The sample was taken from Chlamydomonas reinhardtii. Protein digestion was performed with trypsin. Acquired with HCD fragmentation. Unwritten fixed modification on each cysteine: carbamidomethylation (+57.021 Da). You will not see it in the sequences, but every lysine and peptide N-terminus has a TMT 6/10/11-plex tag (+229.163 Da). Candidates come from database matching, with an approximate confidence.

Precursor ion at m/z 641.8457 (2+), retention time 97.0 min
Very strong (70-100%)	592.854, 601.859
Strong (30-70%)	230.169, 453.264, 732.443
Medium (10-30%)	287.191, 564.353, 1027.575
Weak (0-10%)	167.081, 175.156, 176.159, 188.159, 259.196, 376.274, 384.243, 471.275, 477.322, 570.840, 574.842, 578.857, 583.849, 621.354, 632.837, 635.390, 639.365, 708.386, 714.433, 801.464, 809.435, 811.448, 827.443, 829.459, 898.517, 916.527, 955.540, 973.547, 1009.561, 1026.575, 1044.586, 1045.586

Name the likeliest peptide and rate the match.
GPS(ph)PASTK (99%)

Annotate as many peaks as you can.
376.27 (y1), 477.32 (y2), 564.35 (y3), 635.39 (y4), 732.44 (y5), 287.19 (b1), 384.24 (b2), 714.43 (y5-H2O), 801.46 (y6-H3PO4), 898.52 (y7-H3PO4), 453.26 (b3-H3PO4), 621.35 (b5-H3PO4), 708.39 (b6-H3PO4), 809.44 (b7-H3PO4), 259.20 (a1), 592.85 (prec-H3PO4²⁺), 632.84 (prec-H2O²⁺), 230.17 (cleaved tag)